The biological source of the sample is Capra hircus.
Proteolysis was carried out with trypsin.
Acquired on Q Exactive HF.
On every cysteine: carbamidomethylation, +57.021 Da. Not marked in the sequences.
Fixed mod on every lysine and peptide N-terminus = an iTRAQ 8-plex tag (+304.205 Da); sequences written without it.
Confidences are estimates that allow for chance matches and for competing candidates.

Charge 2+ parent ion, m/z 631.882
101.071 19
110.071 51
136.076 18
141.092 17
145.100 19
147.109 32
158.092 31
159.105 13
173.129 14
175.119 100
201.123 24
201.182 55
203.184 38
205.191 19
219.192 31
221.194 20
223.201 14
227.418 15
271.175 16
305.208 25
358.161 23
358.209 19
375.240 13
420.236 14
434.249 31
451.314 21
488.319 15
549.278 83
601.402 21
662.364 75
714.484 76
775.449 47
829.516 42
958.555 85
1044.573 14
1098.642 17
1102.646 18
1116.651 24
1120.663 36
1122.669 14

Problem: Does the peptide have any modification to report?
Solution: No.

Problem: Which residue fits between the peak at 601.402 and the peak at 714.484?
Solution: Between the peaks lies a gap of 113.082, matching leucine or isoleucine (L/I), for which the residue mass is 113.084.

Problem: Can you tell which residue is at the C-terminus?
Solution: R = arginine.

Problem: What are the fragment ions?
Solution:
175.119 → y1
375.240 → y3
488.319 → y4
601.402 → y5
714.484 → y6
829.516 → y7
434.249 → b1
549.278 → b2
662.364 → b3
775.449 → b4
158.092 → y1-NH3
271.175 → y2-NH3
358.209 → y3-NH3
173.129 → LS-CO internal
201.123 → LS internal

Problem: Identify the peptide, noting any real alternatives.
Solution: EDLILSLR, 99%